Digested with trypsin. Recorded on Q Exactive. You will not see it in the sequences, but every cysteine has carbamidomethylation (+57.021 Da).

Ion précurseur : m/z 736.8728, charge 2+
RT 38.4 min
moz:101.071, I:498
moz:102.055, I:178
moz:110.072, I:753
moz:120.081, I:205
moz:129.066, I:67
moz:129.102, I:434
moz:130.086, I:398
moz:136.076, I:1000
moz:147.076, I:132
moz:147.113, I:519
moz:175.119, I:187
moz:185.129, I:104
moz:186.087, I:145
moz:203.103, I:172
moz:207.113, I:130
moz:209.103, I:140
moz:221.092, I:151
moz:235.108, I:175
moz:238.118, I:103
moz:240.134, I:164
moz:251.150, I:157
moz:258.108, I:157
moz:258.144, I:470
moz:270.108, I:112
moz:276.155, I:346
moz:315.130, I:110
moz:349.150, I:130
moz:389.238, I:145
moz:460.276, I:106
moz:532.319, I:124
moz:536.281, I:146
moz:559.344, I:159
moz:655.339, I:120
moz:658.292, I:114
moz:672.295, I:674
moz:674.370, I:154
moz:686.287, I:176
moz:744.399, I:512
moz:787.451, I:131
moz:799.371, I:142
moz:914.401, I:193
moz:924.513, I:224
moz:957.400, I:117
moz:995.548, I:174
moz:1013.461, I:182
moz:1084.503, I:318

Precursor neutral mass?
The calculation (m/z − 1.00728) × 2 returns 1471.731 Da.

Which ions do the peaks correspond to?
y1 +K (147.113) | y2 +E (276.155) | y3 +L (389.238) | y4 +A (460.276) | y5 +V (559.344) | y6 +D (674.370) | y7 +L (787.451) | y8 +H (924.513) | y9 +A (995.548) | y12²⁺ +GQE (655.339) | b2 +YG (221.092) | b3 +Q (349.150) | b6 +EAH (686.287) | b7 +L (799.371) | b8 +D (914.401) | b9 +V (1013.461) | b10 +A (1084.503) | y1-H2O (129.102) | y1-NH3 (130.086) | y2-H2O (258.144) | a6 (658.292) | int. AL (185.129) | int. GQ (186.087) | int. AH (209.103) | int. HL (251.150) | int. QE (258.108) | int. GQE (315.130) | immonium Q (101.071) | immonium E (102.055) | immonium H (110.072) | immonium Y (136.076)

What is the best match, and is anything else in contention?
1) YGQEAHLDVALEK	99%

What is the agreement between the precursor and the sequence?
That is an error of +0.2 ppm, since the calculated m/z is 736.8726.

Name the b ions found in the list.
b2, b3, b6, b7, b8, b9 and b10.

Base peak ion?
The peak at m/z 136.076 comes from immonium Y, that is, the immonium ion of tyrosine.

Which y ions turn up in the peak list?
y1, y2, y3, y4, y5, y6, y7, y8, y9 and y12.